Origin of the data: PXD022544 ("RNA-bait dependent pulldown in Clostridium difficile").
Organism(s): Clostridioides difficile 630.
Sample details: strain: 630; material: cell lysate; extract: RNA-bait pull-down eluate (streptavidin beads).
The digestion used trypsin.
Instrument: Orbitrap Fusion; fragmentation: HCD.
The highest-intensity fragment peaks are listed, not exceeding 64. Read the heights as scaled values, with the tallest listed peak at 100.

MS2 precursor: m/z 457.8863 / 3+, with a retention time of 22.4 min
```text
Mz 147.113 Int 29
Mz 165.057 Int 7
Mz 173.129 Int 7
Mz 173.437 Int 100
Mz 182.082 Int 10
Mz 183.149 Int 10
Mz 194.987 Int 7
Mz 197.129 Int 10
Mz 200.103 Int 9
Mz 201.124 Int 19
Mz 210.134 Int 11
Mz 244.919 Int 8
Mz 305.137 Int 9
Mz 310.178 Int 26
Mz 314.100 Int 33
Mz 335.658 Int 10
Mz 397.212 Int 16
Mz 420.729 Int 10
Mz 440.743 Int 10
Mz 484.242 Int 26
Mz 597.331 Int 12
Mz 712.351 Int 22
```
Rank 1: [+42.0106]-M[+15.9949]NDIKDLSSYK
Assignment confidence: firm, 99%
Other contenders: nothing close
Modified residues: acetylation on the N-terminus and oxidation on M1; Elemental formula: C58H94N14O22S; Monoisotopic mass: 1370.6388 Da; Precursor mass error: -1.2 ppm; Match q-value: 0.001; Taxon: Clostridioides difficile; Precursor neutral mass: 1370.637 Da; Residues whose order the peaks leave open: M1-I4
Peak labels:
147.11: y1
310.18: y2
397.21: y3
484.24: y4
597.33: y5
712.35: y6
420.73: y7²⁺